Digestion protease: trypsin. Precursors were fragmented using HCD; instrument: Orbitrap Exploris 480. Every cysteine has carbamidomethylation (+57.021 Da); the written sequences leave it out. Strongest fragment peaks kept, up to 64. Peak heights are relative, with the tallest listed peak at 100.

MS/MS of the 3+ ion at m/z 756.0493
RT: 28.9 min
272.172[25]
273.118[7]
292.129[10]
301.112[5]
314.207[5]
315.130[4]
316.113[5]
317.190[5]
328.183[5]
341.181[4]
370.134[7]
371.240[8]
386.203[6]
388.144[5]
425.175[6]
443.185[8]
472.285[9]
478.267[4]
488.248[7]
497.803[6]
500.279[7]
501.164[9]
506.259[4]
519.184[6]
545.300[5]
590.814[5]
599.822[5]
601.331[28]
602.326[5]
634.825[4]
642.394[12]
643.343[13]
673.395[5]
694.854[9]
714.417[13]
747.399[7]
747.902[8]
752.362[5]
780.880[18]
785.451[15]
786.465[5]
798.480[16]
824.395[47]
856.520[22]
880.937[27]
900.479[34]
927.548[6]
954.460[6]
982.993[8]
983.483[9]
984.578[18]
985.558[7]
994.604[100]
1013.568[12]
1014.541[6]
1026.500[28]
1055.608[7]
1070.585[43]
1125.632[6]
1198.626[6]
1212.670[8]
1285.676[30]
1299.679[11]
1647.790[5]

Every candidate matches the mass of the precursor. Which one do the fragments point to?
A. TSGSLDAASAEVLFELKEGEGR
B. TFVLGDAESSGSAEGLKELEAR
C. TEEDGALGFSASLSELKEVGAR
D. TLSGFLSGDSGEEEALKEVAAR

Best fit: D
Ion matches (b and y): 0 for A, 0 for B, 1 for C and 13 for D.

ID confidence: very likely
Fragment ions: 292.129 is int SGF, 316.113 is int GEE, 317.190 is y(3), 341.181 is b(4)-18, 478.267 is a(5), 488.248 is b(5)-18, 506.259 is b(5), 545.300 is y(5), 601.331 is b(6)-18, 673.395 is y(6), 694.854 is y(13)^2, 752.362 is y(14)^2, 780.880 is y(15)^2, 824.395 is y(16)^2, 880.937 is y(17)^2, 954.460 is y(18)^2, 982.993 is y(19)^2, 1026.500 is y(20)^2, 1647.790 is y(16)
Probably mixed in: LLSQGLDAITEVPR [z=2] - 272.172 is y(2), 314.207 is b(3), 371.240 is y(3), 500.279 is y(4), 714.417 is y(6), 785.451 is y(7), 900.479 is y(8), 1013.568 is y(9), 1070.585 is y(10), 1285.676 is y(12)